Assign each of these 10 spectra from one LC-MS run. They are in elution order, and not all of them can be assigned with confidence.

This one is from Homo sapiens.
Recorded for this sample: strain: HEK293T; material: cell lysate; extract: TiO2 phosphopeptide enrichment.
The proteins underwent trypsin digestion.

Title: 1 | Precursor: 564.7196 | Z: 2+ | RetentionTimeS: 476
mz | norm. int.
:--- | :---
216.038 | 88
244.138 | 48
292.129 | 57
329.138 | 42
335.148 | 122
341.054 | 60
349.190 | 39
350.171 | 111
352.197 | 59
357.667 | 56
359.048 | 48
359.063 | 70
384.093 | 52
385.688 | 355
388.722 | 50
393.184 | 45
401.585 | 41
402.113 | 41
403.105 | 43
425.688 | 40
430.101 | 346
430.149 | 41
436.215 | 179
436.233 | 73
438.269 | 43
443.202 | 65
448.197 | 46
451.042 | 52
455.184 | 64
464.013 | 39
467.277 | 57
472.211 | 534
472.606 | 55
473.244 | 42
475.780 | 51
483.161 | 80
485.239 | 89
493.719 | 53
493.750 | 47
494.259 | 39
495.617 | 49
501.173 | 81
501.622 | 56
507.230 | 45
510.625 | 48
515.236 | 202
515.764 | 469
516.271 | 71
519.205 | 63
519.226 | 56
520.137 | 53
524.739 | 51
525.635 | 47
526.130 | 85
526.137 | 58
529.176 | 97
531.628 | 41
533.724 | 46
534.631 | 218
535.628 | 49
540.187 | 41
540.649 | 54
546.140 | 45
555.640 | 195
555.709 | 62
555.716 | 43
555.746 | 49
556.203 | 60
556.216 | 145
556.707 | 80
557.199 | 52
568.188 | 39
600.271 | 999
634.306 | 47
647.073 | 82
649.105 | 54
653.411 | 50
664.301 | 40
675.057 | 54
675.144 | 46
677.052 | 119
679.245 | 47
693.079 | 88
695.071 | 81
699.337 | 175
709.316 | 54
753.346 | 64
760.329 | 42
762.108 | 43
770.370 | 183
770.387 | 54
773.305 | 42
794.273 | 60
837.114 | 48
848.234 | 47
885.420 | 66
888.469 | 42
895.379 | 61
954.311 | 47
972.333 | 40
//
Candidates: {"Y(+79.97)DAVQHC(+57.02)R": 0.99}
Modifications: phosphorylation on Y1 and carbamidomethylation on C7
Calculated mass: 1127.4219 Da
Mass error: +2.4 ppm
Bonds covered: 7 of 7
Residues the ladder does not order: none
Assignments: 216.038 [a1], 292.129 [y4-NH3²⁺], 335.148 [y2], 341.054 [b2-H2O], 350.171 [y5²⁺], 359.063 [b2], 385.688 [y6²⁺], 402.113 [a3], 430.101 [b3], 436.233 [internal-AVQH], 443.202 [y7²⁺], 455.184 [y3-NH3], 472.211 [y3], 501.173 [a4], 529.176 [b4], 555.716 [precursor-H2O²⁺], 556.203 [precursor-NH3²⁺], 556.707 [precursor-NH3²⁺ isotope], 600.271 [y4], 699.337 [y5], 753.346 [y6-NH3], 770.370 [y6], 794.273 [b6], 954.311 [b7]

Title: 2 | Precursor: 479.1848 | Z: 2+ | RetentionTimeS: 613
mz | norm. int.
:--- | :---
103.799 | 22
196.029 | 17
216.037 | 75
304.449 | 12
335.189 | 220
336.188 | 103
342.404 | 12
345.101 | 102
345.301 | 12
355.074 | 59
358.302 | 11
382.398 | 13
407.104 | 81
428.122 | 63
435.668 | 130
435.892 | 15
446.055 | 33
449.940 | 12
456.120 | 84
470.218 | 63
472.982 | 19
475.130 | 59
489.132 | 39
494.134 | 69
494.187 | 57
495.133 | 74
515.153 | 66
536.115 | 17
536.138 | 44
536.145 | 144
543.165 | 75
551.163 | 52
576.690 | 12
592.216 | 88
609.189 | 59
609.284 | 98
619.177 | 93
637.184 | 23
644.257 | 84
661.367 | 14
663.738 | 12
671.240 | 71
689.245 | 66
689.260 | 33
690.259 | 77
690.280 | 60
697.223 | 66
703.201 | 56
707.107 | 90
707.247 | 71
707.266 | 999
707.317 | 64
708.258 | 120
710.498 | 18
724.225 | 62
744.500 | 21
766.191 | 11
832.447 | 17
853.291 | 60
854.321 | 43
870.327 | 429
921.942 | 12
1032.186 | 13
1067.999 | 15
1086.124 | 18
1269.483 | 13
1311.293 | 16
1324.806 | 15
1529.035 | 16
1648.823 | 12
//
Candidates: {"SYY(+79.97)ETSK": 0.95}
Modifications: phosphorylation on Y3
Calculated mass: 956.3528 Da
Mass error: +2.3 ppm
Bonds covered: 5 of 6
Residues the ladder does not order: S6-K7
Assignments: 335.189 [y3], 407.104 [internal-YY(+79.97)], 435.668 [y6²⁺], 494.134 [b3], 536.145 [internal-YY(+79.97)E], 689.260 [y5-H2O], 707.266 [y5], 724.225 [b5], 870.327 [y6]

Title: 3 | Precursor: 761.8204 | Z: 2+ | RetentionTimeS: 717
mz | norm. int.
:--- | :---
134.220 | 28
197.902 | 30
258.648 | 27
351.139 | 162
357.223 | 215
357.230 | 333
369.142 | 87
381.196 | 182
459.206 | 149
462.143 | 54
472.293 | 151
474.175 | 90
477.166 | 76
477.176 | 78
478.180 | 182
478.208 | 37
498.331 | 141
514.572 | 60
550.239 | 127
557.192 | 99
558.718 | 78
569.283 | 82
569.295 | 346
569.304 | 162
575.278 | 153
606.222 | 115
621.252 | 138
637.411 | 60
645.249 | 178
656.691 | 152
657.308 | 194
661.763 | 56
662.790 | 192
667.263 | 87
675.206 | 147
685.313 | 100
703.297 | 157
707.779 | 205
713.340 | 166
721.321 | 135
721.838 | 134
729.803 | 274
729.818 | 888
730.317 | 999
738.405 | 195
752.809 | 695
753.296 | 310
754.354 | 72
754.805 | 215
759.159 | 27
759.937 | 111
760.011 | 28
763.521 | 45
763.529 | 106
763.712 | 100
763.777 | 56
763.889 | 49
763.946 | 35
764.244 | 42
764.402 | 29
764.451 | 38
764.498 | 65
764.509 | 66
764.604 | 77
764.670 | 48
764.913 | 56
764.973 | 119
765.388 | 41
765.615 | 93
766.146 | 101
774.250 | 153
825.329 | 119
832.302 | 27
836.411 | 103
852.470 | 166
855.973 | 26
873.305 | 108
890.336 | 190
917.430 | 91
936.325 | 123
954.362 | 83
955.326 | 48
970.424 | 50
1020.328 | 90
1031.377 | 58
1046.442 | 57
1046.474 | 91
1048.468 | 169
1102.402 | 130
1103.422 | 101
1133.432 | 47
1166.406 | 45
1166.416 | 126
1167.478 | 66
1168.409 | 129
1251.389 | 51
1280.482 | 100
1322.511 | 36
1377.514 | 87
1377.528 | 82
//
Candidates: {"SIRPDNM(+15.99)SEY(+79.97)SK": 0.99}
Modifications: oxidation on M7 and phosphorylation on Y10
Calculated mass: 1521.6171 Da
Mass error: +6.0 ppm
Bonds covered: 6 of 11
Residues the ladder does not order: S1-I2, P4-D5, N6-S8, S11-K12
Assignments: 357.223 [b3], 459.206 [b8²⁺], 477.176 [y3], 569.304 [b5], 606.222 [y4], 645.249 [b10²⁺], 661.763 [y10²⁺], 729.818 [precursor-CH4SO²⁺], 730.317 [precursor-CH4SO²⁺ isotope], 752.809 [precursor-H2O²⁺], 753.296 [precursor-NH3²⁺], 890.336 [y7-CH4SO], 917.430 [b8], 936.325 [y7-H2O], 1046.442 [b9], 1166.406 [y9], 1322.511 [y10]

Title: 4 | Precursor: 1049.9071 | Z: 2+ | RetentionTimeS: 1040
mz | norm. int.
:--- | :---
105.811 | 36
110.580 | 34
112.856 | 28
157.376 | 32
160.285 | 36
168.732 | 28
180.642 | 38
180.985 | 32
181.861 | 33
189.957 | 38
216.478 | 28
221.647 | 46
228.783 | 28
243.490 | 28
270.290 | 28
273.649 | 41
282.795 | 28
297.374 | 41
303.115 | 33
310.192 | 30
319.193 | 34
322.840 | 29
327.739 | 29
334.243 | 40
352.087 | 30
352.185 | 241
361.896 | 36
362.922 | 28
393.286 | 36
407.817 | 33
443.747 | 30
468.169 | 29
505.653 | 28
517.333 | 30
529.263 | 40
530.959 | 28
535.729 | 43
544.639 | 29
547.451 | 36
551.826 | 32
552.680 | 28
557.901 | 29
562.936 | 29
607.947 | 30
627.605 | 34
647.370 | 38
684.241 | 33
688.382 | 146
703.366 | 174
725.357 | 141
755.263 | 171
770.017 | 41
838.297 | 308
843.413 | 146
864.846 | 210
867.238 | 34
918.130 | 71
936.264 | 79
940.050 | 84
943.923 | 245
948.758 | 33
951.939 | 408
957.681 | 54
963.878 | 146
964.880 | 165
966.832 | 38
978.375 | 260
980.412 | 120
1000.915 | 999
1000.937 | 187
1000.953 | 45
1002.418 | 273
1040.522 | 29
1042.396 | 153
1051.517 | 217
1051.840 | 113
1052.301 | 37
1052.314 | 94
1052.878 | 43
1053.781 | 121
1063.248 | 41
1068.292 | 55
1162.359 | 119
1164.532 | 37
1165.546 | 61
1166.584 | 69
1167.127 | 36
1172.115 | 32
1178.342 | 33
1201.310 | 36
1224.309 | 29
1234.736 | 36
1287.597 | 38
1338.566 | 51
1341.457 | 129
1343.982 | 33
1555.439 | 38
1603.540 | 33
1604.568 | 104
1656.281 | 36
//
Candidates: {"S(+79.97)SSPC(+57.02)RT(+79.97)PEPDNDAHLR": 0.45, "SS(+79.97)SPC(+57.02)RT(+79.97)PEPDNDAHLR": 0.10, "S(+79.97)SS(+79.97)PC(+57.02)RTPEPDNDAHLR": 0.10, "SSS(+79.97)PC(+57.02)RT(+79.97)PEPDNDAHLR": 0.10, "something else": 0.25}
Assignments, assuming the first: 468.169 [b8-H3PO4²⁺], 725.357 [y6], 755.263 [b6], 838.297 [b7-H3PO4], 936.264 [b7], 1000.915 [precursor-H3PO4²⁺], 1162.359 [b9], 1603.540 [b13]

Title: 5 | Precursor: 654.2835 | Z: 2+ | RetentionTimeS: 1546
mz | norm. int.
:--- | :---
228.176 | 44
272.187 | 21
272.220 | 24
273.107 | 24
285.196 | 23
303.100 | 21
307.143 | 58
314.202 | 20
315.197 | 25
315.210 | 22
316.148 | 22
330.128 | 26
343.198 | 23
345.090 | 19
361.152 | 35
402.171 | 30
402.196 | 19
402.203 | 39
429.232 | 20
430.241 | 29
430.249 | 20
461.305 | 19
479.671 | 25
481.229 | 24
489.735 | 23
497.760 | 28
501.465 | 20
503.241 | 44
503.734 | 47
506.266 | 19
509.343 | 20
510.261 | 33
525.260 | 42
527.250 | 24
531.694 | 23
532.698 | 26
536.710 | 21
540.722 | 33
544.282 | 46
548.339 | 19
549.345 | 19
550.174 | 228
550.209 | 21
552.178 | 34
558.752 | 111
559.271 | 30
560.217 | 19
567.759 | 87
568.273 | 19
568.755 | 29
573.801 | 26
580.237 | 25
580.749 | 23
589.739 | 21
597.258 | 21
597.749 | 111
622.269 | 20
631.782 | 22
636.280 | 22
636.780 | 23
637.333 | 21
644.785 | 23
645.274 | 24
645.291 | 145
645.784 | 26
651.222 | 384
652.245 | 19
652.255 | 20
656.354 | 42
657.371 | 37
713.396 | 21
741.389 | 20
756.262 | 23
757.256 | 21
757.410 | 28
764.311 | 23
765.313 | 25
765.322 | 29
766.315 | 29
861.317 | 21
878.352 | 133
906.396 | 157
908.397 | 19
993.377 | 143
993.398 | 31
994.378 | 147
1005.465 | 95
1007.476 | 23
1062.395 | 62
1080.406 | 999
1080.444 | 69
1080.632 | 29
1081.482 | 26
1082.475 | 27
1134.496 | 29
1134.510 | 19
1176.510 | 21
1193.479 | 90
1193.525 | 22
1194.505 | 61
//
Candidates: {"(+42.01)-MEVDY(+79.97)SVSKK": 0.90}
Modifications: acetylation on the N-terminus and phosphorylation on Y5
Calculated mass: 1306.5516 Da
Mass error: +0.6 ppm
Bonds covered: 5 of 9
Residues the ladder does not order: D4-Y5, V7-K10
Assignments: 303.100 [b2], 402.171 [b3], 461.305 [y4], 503.241 [y8²⁺], 548.339 [y5], 558.752 [y9-H2O²⁺], 567.759 [y9²⁺], 645.274 [precursor-H2O²⁺], 906.396 [y7], 1005.465 [y8], 1134.510 [y9]

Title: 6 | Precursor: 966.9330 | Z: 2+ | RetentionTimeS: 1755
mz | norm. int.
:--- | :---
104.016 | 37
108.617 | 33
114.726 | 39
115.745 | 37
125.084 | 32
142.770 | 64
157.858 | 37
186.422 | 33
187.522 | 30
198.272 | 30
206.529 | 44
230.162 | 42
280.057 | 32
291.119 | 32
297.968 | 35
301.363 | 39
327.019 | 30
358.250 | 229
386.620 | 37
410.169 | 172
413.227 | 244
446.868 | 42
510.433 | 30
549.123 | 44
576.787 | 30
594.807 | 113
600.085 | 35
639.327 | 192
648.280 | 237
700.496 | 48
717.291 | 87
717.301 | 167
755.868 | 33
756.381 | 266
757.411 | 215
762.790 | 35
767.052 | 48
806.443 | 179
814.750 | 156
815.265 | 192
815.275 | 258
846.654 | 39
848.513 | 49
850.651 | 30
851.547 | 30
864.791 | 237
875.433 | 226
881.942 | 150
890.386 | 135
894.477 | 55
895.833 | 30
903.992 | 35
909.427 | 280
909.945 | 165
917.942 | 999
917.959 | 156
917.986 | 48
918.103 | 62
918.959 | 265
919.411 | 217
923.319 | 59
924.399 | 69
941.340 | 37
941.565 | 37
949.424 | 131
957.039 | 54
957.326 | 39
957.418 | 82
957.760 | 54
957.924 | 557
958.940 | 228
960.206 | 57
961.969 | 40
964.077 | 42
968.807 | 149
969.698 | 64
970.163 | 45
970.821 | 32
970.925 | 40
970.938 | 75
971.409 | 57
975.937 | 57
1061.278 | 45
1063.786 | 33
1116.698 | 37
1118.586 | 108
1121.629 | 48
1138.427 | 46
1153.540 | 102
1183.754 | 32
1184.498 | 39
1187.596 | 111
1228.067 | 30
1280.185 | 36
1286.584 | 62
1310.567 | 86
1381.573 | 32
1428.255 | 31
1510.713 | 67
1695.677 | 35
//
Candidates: {"GPS(+79.97)TPKS(+79.97)PGASNFSTLPK": 0.60, "GPST(+79.97)PKS(+79.97)PGASNFSTLPK": 0.30}
Assignments, assuming the first: 648.280 [b6], 717.301 [b7-H3PO4], 755.868 [y14²⁺], 757.411 [y15-H3PO4²⁺], 806.443 [y7], 815.275 [b7], 917.942 [precursor-H3PO4²⁺], 957.924 [precursor-H2O²⁺], 1118.586 [y11], 1187.596 [y12-H3PO4]

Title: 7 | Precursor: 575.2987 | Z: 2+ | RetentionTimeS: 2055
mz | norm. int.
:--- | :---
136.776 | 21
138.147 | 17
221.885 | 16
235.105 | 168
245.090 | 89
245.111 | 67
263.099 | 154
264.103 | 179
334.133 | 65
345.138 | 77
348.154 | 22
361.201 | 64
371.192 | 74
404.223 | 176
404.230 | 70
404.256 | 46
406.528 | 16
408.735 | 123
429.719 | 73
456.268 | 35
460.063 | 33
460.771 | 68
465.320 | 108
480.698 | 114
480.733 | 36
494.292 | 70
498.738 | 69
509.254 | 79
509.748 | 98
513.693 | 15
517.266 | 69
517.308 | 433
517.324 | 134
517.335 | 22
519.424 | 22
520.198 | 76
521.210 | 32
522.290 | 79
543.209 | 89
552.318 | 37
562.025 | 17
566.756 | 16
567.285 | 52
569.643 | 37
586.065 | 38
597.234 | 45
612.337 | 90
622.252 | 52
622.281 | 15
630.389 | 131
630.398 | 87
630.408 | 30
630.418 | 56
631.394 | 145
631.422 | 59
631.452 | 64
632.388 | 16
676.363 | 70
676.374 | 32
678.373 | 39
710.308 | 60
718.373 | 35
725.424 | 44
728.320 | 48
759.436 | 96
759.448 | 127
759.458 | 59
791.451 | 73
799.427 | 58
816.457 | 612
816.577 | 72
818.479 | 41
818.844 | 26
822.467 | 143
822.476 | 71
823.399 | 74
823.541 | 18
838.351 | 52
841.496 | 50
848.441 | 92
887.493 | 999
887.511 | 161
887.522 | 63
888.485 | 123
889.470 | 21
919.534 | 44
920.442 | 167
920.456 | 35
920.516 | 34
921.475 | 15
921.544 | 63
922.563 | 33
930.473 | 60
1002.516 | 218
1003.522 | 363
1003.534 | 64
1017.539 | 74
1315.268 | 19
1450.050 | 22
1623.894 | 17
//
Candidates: {"FDAGELITQR": 0.99}
Modifications: none
Calculated mass: 1148.5826 Da
Mass error: +0.2 ppm
Bonds covered: 7 of 9
Residues the ladder does not order: T8-R10
Assignments: 235.105 [a2], 245.090 [b2-H2O], 263.099 [b2], 371.192 [internal-AGEL], 404.223 [y3], 408.735 [y7²⁺], 517.308 [y4], 520.198 [b5], 630.389 [y5], 759.436 [y6], 799.427 [y7-NH3], 816.457 [y7], 887.493 [y8], 1002.516 [y9]

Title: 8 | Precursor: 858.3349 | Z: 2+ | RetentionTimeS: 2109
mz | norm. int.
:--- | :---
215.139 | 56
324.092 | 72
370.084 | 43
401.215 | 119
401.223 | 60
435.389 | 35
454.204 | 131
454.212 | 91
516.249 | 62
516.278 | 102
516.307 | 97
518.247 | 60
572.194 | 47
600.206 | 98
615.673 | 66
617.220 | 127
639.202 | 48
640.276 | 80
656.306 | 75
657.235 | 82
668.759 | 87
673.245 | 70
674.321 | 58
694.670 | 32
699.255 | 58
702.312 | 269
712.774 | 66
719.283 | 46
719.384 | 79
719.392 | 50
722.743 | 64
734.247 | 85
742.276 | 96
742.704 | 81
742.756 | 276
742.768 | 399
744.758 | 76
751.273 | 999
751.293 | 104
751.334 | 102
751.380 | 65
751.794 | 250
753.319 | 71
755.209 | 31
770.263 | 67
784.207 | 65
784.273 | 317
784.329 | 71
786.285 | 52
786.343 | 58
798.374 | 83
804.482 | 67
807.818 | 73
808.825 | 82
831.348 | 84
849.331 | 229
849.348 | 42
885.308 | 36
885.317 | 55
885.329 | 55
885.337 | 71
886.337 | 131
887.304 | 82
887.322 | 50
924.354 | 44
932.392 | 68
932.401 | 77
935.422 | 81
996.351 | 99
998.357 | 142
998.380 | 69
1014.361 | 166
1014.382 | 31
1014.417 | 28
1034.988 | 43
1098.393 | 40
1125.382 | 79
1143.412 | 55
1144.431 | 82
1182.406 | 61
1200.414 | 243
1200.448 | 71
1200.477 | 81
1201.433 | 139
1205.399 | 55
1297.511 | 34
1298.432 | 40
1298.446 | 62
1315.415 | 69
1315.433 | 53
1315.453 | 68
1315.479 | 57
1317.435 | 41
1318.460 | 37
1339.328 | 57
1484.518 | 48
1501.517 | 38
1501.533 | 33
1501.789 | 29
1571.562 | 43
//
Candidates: {"TIWDGEETSY(+79.97)C(+57.02)FK": 0.99}
Modifications: phosphorylation on Y10 and carbamidomethylation on C11
Calculated mass: 1714.6586 Da
Mass error: -2.0 ppm
Bonds covered: 9 of 12
Residues the ladder does not order: S9-Y10, C11-K13
Assignments: 215.139 [b2], 401.215 [b3], 454.212 [y3], 516.249 [b4], 702.312 [b6], 742.276 [y11-H2O²⁺], 742.756 [y11-NH3²⁺], 751.273 [y11²⁺], 784.273 [y5], 807.818 [y12²⁺], 831.348 [b7], 849.331 [precursor-H2O²⁺], 885.317 [y6], 932.401 [b8], 996.351 [y7-H2O], 1014.361 [y7], 1125.382 [y8-H2O], 1143.412 [y8], 1182.406 [y9-H2O], 1200.414 [y9], 1298.432 [y10-NH3], 1315.453 [y10], 1484.518 [y11-NH3], 1501.533 [y11]

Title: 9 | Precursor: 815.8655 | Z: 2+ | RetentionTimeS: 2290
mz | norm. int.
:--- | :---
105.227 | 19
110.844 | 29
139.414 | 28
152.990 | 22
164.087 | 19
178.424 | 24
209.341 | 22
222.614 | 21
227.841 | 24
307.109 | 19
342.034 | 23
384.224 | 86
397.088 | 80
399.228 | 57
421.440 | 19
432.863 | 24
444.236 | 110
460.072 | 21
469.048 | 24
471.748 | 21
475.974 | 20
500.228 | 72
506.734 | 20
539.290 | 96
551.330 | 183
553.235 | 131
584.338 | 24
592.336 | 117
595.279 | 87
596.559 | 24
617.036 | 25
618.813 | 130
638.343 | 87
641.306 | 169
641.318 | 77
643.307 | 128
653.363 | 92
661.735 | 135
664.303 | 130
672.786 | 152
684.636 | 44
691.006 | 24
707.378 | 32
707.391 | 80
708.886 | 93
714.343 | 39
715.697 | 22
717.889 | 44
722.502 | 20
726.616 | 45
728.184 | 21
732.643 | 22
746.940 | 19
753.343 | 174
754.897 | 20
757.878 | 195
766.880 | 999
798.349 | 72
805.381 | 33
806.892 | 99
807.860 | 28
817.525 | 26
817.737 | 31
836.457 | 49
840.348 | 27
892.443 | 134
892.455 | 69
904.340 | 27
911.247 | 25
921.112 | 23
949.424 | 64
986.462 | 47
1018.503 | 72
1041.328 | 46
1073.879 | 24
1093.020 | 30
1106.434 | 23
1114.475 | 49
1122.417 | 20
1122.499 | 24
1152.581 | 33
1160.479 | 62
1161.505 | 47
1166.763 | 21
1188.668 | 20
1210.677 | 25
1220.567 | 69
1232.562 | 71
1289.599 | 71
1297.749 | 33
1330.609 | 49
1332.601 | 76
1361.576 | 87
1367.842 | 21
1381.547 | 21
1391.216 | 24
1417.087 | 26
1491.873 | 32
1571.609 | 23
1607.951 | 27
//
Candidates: {"HYGITS(+79.97)PISLAS(+79.97)PK": 0.75, "HYGIT(+79.97)SPISLAS(+79.97)PK": 0.20}
Assignments, assuming the first: 384.224 [y4-H3PO4], 584.338 [y6-H3PO4], 595.279 [y5], 641.306 [b6-H3PO4], 664.303 [y6-H2O], 766.880 [precursor-H3PO4²⁺], 892.455 [y8], 949.424 [b8], 1160.479 [y10], 1220.567 [b11], 1289.599 [b12-H3PO4], 1330.609 [y12]

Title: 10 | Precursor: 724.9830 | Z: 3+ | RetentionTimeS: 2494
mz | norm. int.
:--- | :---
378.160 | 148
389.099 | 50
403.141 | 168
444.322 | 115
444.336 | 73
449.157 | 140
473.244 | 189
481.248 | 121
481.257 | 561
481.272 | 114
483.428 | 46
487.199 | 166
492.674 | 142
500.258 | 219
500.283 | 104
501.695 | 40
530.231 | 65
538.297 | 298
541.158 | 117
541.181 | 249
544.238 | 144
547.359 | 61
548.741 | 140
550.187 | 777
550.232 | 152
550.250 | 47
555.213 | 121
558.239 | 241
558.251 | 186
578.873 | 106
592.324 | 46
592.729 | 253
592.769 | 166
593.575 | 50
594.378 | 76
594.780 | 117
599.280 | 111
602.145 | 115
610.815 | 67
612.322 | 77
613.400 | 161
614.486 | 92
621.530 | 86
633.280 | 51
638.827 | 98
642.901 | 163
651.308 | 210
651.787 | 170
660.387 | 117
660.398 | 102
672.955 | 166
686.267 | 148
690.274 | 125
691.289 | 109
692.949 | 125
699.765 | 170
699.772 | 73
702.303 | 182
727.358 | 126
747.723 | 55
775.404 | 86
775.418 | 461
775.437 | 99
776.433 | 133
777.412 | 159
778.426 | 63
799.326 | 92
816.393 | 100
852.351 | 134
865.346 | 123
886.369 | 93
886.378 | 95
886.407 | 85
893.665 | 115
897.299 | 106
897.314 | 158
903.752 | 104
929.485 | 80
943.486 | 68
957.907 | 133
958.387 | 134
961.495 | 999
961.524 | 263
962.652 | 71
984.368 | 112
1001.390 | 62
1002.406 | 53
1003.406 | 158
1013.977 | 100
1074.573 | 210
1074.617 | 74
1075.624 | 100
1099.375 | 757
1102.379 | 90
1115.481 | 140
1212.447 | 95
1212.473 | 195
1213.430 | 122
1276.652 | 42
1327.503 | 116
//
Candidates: {"RGTGQS(+79.97)DDSDIWDDTALIK": 0.90}
Modifications: phosphorylation on S6
Calculated mass: 2171.9372 Da
Mass error: -4.6 ppm
Bonds covered: 9 of 18
Residues the ladder does not order: G2-Q5, S6-D8, D14-T15, A16-K19
Assignments: 444.322 [y4], 449.157 [b8²⁺], 481.257 [y8²⁺], 492.674 [b9²⁺], 500.258 [b5], 541.181 [b10-H2O²⁺], 550.187 [b10²⁺], 638.827 [y11²⁺], 660.398 [y6], 672.955 [y18³⁺], 699.772 [b12²⁺], 775.418 [y7], 799.326 [b8-H3PO4], 886.369 [b9-H3PO4], 897.314 [b8], 943.486 [y8-H2O], 961.495 [y8], 1001.390 [b10-H3PO4], 1074.573 [y9], 1099.375 [b10], 1212.447 [b11], 1276.652 [y11]